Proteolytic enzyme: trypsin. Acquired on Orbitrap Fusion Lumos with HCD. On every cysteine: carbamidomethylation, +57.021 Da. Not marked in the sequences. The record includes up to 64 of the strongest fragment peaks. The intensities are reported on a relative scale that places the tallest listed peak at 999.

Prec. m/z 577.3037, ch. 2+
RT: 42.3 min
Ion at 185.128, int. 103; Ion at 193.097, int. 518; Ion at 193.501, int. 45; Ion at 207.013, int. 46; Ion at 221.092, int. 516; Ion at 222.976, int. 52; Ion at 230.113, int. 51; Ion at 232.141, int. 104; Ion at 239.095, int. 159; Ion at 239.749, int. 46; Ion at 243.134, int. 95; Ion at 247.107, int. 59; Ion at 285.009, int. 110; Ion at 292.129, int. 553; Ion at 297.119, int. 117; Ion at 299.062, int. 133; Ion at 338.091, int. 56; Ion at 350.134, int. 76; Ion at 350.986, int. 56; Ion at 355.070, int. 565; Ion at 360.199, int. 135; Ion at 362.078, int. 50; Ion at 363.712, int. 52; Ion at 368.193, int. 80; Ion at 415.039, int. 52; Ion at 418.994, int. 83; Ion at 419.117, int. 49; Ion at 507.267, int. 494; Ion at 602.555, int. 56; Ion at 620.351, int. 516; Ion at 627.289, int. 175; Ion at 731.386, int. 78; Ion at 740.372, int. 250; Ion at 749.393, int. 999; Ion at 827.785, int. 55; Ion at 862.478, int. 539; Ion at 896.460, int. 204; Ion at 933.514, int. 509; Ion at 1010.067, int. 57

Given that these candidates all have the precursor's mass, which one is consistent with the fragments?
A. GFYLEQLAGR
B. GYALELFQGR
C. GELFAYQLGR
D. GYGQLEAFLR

Choose B, GYALELFQGR.

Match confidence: 99%
Ions assigned: 232.141 -> y2; 360.199 -> y3; 507.267 -> y4; 620.351 -> y5; 749.393 -> y6; 862.478 -> y7; 933.514 -> y8; 221.092 -> b2; 292.129 -> b3; 731.386 -> y6-18; 193.097 -> a2; 185.128 -> internal AL; 243.134 -> internal LE